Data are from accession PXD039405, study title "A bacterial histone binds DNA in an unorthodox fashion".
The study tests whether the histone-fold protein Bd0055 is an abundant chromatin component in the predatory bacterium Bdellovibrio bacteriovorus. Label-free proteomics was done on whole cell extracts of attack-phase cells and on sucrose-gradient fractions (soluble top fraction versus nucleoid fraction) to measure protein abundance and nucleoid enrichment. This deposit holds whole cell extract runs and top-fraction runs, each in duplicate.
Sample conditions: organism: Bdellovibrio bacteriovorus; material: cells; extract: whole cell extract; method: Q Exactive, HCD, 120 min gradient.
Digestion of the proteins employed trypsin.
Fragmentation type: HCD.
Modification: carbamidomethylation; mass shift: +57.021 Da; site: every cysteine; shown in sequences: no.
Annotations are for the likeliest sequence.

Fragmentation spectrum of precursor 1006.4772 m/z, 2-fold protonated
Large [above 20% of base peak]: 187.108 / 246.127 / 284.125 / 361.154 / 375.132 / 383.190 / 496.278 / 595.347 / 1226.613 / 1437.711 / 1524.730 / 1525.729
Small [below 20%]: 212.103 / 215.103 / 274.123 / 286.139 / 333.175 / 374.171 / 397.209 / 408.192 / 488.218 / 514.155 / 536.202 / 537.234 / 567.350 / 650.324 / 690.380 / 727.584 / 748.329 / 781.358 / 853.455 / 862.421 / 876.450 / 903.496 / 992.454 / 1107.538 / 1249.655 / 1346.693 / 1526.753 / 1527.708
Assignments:
333.18 y3 +ADK
690.38 y6 +LML
853.46 y7 +Y
1226.61 y10 +PFE
1437.71 y12 +PN
1524.73 y13 +S
215.10 b2 +DV
375.13 b3 +C
488.22 b4 +L
187.11 a2
361.15 int CLS
374.17 int PFE
408.19 int YLM
537.23 int PFEY
748.33 int PNPFEY
781.36 int PFEYLM
1525.73 y13 13C
Ranking:
#1 DVCLSPNPFEYLMLADK (0.99)
Modified residues: only the fixed ones; Formula: C90H138N20O28S2; Calculated mass: 2010.9431 Da; Precursor error: -1.6 ppm; Explained intensity: 52%; Cleavages seen: 8 of 16; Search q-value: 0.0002; Precursor neutral mass: 2010.940 Da